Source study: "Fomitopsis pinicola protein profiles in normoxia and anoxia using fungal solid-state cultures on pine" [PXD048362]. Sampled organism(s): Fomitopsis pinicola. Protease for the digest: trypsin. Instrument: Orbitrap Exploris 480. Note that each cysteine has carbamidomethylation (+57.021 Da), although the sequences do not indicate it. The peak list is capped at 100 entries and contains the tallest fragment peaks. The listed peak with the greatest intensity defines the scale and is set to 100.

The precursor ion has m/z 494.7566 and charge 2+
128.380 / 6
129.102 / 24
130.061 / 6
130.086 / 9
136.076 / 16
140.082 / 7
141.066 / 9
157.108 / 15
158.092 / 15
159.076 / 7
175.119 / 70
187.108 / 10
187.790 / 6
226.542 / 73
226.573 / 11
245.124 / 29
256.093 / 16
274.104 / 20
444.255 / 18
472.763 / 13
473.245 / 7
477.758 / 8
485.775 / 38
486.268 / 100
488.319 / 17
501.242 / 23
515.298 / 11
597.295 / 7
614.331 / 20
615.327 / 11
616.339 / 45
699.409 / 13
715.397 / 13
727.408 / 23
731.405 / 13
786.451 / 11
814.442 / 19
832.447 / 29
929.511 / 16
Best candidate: ASDVTAPTAR
Est. probability: 0.99
Modified residues: none; Share of listed intensity explained: 27%; Backbone bonds with an ion: 5 of 9; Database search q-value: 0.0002; Measured neutral mass: 987.499 Da; Stretches of unproven order: A1-S2, T5-A6, P7-A9
Interpreted peaks: 175.119 = y1 | 444.255 = y4 | 616.339 = y6 | 159.076 = b2 | 274.104 = b3 | 157.108 = y1-H2O | 158.092 = y1-NH3 | 141.066 = b2-H2O | 256.093 = b3-H2O